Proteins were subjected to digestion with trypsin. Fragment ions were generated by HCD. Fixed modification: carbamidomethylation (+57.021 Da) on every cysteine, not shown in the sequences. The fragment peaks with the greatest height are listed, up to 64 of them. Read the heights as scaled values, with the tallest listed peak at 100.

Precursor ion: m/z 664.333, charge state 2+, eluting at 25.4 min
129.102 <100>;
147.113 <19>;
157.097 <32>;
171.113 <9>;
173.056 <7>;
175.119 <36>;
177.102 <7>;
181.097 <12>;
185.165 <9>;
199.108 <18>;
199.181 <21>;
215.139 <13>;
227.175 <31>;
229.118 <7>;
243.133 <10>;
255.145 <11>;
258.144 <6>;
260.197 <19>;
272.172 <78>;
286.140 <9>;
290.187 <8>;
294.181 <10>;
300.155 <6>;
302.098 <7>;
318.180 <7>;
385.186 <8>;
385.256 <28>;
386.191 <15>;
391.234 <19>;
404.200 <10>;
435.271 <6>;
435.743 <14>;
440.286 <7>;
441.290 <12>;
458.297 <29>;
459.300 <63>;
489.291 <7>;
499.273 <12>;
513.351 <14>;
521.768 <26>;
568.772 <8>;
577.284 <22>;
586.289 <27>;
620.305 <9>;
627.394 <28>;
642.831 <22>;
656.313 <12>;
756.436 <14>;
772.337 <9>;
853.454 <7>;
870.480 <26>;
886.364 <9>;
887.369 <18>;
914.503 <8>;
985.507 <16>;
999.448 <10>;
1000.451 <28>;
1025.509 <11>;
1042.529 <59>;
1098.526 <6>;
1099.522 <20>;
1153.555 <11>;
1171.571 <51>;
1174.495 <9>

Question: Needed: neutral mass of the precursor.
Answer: It comes to 1326.651 Da, via (m/z − 1.00728) × 2.

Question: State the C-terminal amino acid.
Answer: Arginine, symbol R.

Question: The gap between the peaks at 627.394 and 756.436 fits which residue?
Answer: Peak-to-peak difference 129.042; matches glutamate (E), residue mass 129.043.

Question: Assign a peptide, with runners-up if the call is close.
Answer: (carb)-IEGDNENKLPR (confident)

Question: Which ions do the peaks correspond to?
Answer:
129.10 a1
157.10 b1
173.06 int(GD)
175.12 y1
255.15 y2-NH3
258.14 a2
272.17 y2
286.14 b2
302.10 int(EGD)
385.26 y3
435.74 y7^2+
513.35 y4
521.77 y9^2+
577.28 b10^2+
586.29 y10^2+
627.39 y5
756.44 y6
853.45 y7-NH3
870.48 y7
985.51 y8
1025.51 y9-NH3
1042.53 y9
1153.56 b10
1171.57 y10

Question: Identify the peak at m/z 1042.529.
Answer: It is y9 at m/z 1042.529: the last 9 residues (GDNENKLPR), charge 1+.

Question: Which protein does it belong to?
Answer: RNA-binding protein FXR1 (FXR1, P51114), residues 318 to 328.